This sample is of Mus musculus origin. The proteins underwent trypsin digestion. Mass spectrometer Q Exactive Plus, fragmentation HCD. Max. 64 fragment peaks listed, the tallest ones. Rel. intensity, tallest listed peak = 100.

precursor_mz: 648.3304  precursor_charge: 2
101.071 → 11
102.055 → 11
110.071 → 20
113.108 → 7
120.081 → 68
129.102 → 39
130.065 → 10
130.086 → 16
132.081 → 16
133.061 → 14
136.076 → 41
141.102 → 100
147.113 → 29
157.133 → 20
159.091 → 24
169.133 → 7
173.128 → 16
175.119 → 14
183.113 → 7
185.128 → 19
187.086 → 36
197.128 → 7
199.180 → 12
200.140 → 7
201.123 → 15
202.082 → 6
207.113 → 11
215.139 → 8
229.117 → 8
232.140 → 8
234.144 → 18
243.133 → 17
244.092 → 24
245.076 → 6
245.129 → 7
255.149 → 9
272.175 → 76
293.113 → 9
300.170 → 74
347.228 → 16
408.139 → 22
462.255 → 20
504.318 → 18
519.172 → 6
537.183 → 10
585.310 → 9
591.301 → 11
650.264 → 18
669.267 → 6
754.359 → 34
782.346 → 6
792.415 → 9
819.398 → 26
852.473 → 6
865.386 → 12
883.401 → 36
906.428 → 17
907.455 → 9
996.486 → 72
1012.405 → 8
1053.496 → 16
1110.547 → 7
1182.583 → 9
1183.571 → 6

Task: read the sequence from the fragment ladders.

Neutral mass 1294.646 Da (precursor m/z 648.3304, 2+).

y ladder (C-terminus first), start = water + proton (19.018):
y1 147.113: +128.095 = K
y2 234.144: +87.031 = S
y3 347.228: +113.084 = L/I
y4 462.255: +115.027 = D
y5 591.301: +129.046 = E
y6 754.359: +163.058 = Y
y7 883.401: +129.042 = E
y8 996.486: +113.085 = L/I
End of the y ladder to MH+: 299.17 = possibly L/I + W (order not shown)

Sequence with mass gaps: [gap 299.17]LEYEDLSK. Mass does not tell L from I, so L stands for either.

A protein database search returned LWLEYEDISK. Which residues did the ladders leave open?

LW weighs 299.163, for the gap of 299.17.
The whole peptide comes to 1294.645 Da, against 1294.646 measured.

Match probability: 99%
Peak labels: 102.055 immonium E | 129.102 y1-18 | 130.086 y1-17 | 136.076 immonium Y | 147.113 y1 | 159.091 immonium W | 234.144 y2 | 272.175 a2 | 300.170 b2 | 347.228 y3 | 408.139 int(YED) | 462.255 y4 | 537.183 int(EYED) | 591.301 y5 | 754.359 y6 | 865.386 y7-18 | 883.401 y7 | 996.486 y8